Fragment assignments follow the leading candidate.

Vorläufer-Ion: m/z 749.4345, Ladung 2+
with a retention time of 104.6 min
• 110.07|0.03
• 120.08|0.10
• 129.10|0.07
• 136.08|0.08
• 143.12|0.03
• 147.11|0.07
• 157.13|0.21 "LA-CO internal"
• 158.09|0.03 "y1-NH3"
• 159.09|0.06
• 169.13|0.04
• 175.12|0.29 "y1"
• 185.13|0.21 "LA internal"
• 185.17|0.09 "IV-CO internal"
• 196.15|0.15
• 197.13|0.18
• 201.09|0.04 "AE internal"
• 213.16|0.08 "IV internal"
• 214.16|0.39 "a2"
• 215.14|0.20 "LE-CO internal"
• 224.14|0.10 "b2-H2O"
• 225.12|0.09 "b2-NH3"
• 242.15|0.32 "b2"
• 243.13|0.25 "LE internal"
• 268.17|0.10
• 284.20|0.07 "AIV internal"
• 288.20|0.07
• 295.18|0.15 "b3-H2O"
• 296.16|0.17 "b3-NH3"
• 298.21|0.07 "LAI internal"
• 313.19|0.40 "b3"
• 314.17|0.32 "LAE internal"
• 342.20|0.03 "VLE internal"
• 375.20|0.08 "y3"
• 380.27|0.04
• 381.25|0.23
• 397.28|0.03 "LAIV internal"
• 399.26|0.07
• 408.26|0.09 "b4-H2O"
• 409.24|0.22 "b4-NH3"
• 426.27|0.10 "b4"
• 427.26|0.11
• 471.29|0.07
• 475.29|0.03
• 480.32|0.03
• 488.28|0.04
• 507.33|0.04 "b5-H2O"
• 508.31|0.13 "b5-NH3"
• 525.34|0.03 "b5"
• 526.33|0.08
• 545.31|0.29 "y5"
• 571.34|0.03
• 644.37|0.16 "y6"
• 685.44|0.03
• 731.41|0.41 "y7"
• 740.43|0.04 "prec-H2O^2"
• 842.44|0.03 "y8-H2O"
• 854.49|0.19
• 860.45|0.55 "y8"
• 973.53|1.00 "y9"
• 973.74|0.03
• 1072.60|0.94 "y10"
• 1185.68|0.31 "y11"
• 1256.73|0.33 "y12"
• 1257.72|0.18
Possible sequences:
1. QLAIVLESVGLAER: 0.99
Modified residues: none
Chemical formula: C66H116N18O21
Theoretical neutral mass: 1496.8562 Da
Error: -1.2 ppm
Bond coverage: 10 of 13
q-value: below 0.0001
Residues the ladder does not order: Q1-L2, G10-L11, A12-E13

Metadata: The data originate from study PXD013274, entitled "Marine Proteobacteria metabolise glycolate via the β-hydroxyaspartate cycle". The sample comes from Paracoccus denitrificans PD1222. Experimental condition: strain: PD1222; material: cells; time: mid-exponential phase; extract: SDS lysate, tryptic peptides (SP3). Proteolytic enzyme: trypsin. Which instrument? Q Exactive.